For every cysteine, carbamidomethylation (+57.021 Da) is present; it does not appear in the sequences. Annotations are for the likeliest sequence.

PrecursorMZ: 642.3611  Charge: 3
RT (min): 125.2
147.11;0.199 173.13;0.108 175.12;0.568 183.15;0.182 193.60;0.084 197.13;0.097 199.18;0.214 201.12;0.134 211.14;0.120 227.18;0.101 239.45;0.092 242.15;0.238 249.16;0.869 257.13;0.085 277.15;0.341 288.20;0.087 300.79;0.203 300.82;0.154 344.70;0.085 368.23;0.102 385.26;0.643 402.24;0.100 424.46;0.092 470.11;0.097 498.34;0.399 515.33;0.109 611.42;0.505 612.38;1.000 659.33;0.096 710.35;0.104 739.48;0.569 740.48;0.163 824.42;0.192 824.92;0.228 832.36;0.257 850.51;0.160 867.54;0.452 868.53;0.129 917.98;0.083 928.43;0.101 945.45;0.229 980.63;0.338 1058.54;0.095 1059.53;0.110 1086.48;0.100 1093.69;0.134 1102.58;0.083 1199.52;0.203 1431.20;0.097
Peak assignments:
- y1 +R, 175.12
- y2 +L, 288.20
- y3 +P, 385.26
- y4 +L, 498.34
- y5 +L, 611.42
- y6 +Q, 739.48
- y7 +Q, 867.54
- y8 +L, 980.63
- b7, 832.36
- b8 +I, 945.45
- b9 +L, 1058.54
- y3-NH3, 368.23
- y7-NH3, 850.51
- b8-NH3, 928.43
- LP-CO internal, 183.15
- IL-CO internal, 199.18
- LP internal, 211.14
- IL internal, 227.18
- LQ internal, 242.15
- QQ internal, 257.13
Top candidate: CKQENTAILQQLLPLR
Confidence: 99%
Mods: only the fixed ones; Calculated monoisotopic mass: 1924.0564 Da; Error: +2.6 ppm; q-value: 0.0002

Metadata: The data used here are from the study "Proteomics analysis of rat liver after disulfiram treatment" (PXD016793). The biological material was derived from Rattus norvegicus. Conditions of this sample: strain: Sprague-Dawley; material: liver; treatment: none (standard diet alone); dose: 0 mg/kg body weight; medium: standard diet; time: 12 weeks. Digestion enzyme: trypsin. The peptide ions were fragmented by HCD; the mass spectrometer was Q Exactive.